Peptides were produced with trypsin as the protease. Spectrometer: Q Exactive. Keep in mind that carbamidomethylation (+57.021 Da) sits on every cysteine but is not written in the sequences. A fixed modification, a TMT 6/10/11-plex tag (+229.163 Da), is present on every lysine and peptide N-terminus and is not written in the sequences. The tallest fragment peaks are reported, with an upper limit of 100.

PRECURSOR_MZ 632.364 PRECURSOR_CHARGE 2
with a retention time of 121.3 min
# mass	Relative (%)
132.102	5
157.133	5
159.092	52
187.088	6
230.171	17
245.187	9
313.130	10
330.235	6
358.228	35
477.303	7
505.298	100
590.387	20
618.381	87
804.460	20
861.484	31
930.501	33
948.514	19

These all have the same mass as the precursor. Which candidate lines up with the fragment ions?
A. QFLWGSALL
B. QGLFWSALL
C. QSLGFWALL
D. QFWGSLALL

A (QFLWGSALL). The number of matched b and y ions is 8 for A, 5 for B, 4 for C and 5 for D.

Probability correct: 99%
Assigned peaks:
132.102 y1
159.092 W immonium
230.171 intact tag
245.187 y2
330.235 a1
358.228 b1
477.303 a2
505.298 b2
590.387 a3
618.381 b3
804.460 b4
861.484 b5
930.501 b6-H2O
948.514 b6